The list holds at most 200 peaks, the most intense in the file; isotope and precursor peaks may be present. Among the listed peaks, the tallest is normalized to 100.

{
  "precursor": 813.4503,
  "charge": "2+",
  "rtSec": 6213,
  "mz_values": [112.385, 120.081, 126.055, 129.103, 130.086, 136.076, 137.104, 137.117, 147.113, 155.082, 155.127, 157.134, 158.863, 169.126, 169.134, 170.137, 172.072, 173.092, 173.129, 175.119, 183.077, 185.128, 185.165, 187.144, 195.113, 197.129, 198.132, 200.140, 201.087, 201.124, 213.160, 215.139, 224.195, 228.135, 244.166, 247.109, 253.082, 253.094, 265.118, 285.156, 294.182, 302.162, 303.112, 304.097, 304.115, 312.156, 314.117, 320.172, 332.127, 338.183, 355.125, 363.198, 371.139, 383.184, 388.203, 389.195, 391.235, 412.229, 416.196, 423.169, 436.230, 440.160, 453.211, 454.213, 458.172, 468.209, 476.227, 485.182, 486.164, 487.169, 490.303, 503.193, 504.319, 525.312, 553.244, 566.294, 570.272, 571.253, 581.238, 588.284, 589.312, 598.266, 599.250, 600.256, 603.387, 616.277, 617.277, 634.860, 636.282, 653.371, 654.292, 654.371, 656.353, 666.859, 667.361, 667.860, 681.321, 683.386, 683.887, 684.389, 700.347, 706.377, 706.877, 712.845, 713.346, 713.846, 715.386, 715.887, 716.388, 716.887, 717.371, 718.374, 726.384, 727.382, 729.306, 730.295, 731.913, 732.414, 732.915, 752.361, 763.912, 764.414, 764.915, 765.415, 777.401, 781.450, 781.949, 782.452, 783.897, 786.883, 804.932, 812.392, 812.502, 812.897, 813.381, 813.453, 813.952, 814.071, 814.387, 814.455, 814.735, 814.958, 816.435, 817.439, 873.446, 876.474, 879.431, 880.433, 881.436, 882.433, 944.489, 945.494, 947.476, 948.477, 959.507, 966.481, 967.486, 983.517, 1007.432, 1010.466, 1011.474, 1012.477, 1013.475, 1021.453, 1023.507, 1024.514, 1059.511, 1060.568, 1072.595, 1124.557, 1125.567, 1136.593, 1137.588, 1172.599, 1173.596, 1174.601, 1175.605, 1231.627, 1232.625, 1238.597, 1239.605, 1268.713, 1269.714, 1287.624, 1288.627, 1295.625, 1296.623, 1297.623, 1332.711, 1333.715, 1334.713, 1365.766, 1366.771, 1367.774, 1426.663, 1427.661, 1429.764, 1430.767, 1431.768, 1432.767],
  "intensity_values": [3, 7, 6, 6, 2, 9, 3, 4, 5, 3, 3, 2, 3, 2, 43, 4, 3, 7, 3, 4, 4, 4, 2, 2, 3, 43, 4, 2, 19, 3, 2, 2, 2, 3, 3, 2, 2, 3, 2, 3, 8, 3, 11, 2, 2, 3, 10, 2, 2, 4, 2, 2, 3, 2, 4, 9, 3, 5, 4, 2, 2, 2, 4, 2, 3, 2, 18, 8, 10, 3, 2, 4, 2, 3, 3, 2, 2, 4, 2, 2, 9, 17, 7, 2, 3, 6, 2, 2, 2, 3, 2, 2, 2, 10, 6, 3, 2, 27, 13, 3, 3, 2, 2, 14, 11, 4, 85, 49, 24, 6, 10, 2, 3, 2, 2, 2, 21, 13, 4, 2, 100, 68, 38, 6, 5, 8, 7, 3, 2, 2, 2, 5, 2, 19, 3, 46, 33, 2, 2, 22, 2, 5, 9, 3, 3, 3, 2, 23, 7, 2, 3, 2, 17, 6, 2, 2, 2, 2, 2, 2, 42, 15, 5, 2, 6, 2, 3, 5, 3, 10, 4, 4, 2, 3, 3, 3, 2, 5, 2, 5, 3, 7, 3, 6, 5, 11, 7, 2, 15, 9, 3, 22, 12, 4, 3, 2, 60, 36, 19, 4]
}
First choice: VPPPVIM[Oxidation]VQNVNFR [0.99]
Molecular formula: C74H120N20O19S | Monoisotopic mass: 1624.8759 Da | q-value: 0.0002 | Neutral mass: 1624.886 Da | Order not shown by the fragments: Q9-V11, N12-F13
Peak identities: 120.081: Imm-F | 169.134: a_2+ | 170.137: a_2+ isotope | 175.119: y_1+ | 185.165: internal VI-CO | 195.113: internal PP | 197.129: b_2+ | 198.132: b_2+ isotope | 200.140: internal VQ-CO | 213.160: internal VI | 228.135: internal VQ | 294.182: b_3+ | 391.235: b_4+ | 436.230: y_3+ | 490.303: b_5+ | 504.319: internal PPPVI | 603.387: b_6+ | 634.860: y_11-CH4SO++ | 653.371: internal PPVIM[Oxidation]V | 654.371: internal PPVIM[Oxidation]V isotope | 666.859: y_11++ | 667.361: y_11++ isotope | 667.860: y_11++ 2nd isotope | 683.386: y_12-CH4SO++ | 683.887: y_12-CH4SO++ isotope | 684.389: y_12-CH4SO++ 2nd isotope | 706.877: y_12-NH3++ | 715.386: y_12++ | 715.887: y_12++ isotope | 716.388: y_12++ 2nd isotope | 716.887: y_12++ 3rd isotope | 731.913: y_13-CH4SO++ | 732.414: y_13-CH4SO++ isotope | 732.915: y_13-CH4SO++ 2nd isotope | 763.912: y_13++ | 764.414: y_13++ isotope | 764.915: y_13++ 2nd isotope | 765.415: y_13++ 3rd isotope | 777.401: y_6+ | 781.450: p-CH4SO++ | 781.949: p-CH4SO++ isotope | 782.452: p-CH4SO++ 2nd isotope | 804.932: p-NH3++ | 876.474: y_7+ | 959.507: y_8-CH4SO+ | 1023.507: y_8+ | 1024.514: y_8+ isotope | 1072.595: y_9-CH4SO+ | 1136.593: y_9+ | 1137.588: y_9+ isotope | 1268.713: y_11-CH4SO+ | 1269.714: y_11-CH4SO+ isotope | 1332.711: y_11+ | 1333.715: y_11+ isotope | 1334.713: y_11+ 2nd isotope | 1365.766: y_12-CH4SO+ | 1366.771: y_12-CH4SO+ isotope | 1367.774: y_12-CH4SO+ 2nd isotope | 1429.764: y_12+ | 1430.767: y_12+ isotope | 1431.768: y_12+ 2nd isotope | 1432.767: y_12+ 3rd isotope

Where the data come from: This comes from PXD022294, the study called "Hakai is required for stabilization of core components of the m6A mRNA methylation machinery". Taxon: Drosophila melanogaster. The sample: strain: S2R+; material: cells; silac mix: Hakai knockdown (heavy) vs lacZ control knockdown (light), forward. Protein digestion was performed with trypsin. Fragmentation was carried out by HCD, with Q Exactive Plus as the instrument.